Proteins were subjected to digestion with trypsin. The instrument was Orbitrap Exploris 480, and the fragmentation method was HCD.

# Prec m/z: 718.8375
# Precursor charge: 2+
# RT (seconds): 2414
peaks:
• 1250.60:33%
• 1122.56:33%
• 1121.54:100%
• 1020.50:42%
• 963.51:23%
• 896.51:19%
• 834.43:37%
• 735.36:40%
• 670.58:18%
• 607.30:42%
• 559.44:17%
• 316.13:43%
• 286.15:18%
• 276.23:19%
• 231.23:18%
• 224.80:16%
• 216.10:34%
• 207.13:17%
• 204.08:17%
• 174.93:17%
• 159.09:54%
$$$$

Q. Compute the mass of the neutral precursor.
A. Multiplying (m/z − 1.00728) by 2 gives a neutral mass of 1435.660 Da.

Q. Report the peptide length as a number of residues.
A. Residue count: 13.

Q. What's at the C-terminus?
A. Lysine [K].

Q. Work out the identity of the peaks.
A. 607.30 is y6 | 735.36 is y7 | 834.43 is y8 | 1020.50 is y10 | 1121.54 is y11 | 1250.60 is y12 | 316.13 is b2 | 159.09 is imm. W

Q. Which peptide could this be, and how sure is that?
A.
- WETGEVQSQSASK (confidence 0.99)

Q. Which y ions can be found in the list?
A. y6, y7, y8, y10, y11 and y12.

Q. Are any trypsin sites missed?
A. No.

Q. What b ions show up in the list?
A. b2.

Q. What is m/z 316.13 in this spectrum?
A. m/z 316.13 = b2; the first 2 residues (WE), charge 1+.